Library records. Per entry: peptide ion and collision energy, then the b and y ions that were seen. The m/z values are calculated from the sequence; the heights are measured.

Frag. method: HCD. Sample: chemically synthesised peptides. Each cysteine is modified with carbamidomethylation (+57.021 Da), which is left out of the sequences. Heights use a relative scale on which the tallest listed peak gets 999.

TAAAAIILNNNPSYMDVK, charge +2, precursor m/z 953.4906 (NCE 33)
147.113  188 = y_1
173.092  356 = b_2
244.129  678 = b_3
246.181  165 = y_2
315.166  685 = b_4
361.208  148 = y_3
386.203  999 = b_5
492.249  358 = y_4
499.287  761 = b_6
612.372  166 = b_7
655.312  173 = y_5
839.397  823 = y_7
1067.483  168 = y_9
1181.526  650 = y_10
1294.610  664 = y_11
1407.694  428 = y_12

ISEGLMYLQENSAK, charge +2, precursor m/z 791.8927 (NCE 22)
147.113  90 = y_1
201.123  141 = b_2
218.150  65 = y_2
305.182  72 = y_3
330.166  46 = b_3
387.187  331 = b_4
419.225  144 = y_4
548.267  213 = y_5
627.313  58 = y_11(2+)
631.312  280 = b_6
676.326  436 = y_6
691.835  349 = y_12(2+)
735.351  269 = y_13(2+)
789.410  602 = y_7
794.375  231 = b_7
907.459  150 = b_8
952.473  999 = y_8
1035.518  81 = b_9
1083.514  913 = y_9
1164.561  49 = b_10
1196.598  125 = y_10
1253.620  297 = y_11
1278.604  36 = b_11
1365.635  50 = b_12
1382.662  120 = y_12
1436.673  25 = b_13
1469.694  65 = y_13

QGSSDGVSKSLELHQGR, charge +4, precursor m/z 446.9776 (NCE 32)
175.119  509 = y_1
232.140  332 = y_2
249.133  573 = y_4(2+)
305.675  502 = y_5(2+)
360.199  999 = y_3
385.547  250 = y_10(3+)
437.577  335 = y_12(3+)
470.254  804 = y_8(2+)
475.920  498 = y_13(3+)
497.258  847 = y_4
504.930  716 = y_14(3+)
533.941  120 = y_15(3+)
534.301  466 = y_9(2+)
577.817  945 = y_10(2+)
610.342  474 = y_5
655.862  287 = y_12(2+)
713.376  288 = y_13(2+)
739.385  440 = y_6
852.469  89 = y_7
939.501  480 = y_8